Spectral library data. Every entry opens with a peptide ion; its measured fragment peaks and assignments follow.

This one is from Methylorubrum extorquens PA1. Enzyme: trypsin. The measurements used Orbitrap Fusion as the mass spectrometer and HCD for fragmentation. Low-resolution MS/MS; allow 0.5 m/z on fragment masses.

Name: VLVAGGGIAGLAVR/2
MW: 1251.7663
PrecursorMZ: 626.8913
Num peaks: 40
120.14 36
136.16 18
143.24 17
185.25 75 a2
213.13 100 b2
233.11 41
261.19 23
312.24 50 b3
313.20 18
321.29 16
330.36 17
345.27 22 y3
388.03 16
421.15 17
427.29 17
478.28 22
481.23 18
507.47 21
512.07 18
515.57 19
550.10 17
574.92 20
586.44 33 y6
587.48 16 y6 M+1
598.66 31
603.29 16
613.57 23
618.53 45
620.75 36
633.58 18
683.60 20
699.47 19 y7
719.57 21
808.97 24
813.36 20
870.60 90 y10
871.61 21 y10 M+1
941.52 77 y11
942.57 39 y11 M+1
1040.67 32 y12
Conf.: 99%

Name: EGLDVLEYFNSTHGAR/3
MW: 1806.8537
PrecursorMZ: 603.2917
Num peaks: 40
120.18 15 F immonium
136.18 17 Y immonium
175.06 23 y1
187.13 25 b2
215.17 22
243.11 25
283.12 21
300.20 22 b3
303.21 17 y3
351.22 20
397.11 100 b4-H2O
398.10 24 b4-H2O M+1
406.23 16
436.50 17
440.28 26 y4
441.32 16
445.38 32 y8^2
450.27 18
451.35 16
457.39 16
468.12 21
526.81 83 y9^2
562.56 18
582.32 43
591.35 56
597.47 47 parent-H2O^3
598.14 28
628.24 28 y6
629.85 17
638.91 17 y11-H2O^2
647.93 70 y11^2
742.37 47 y7
743.66 17
744.52 15
747.59 15
754.84 17 y13^2
755.48 15
791.65 22
889.55 56 y8
1052.61 31 y9
Conf.: 99%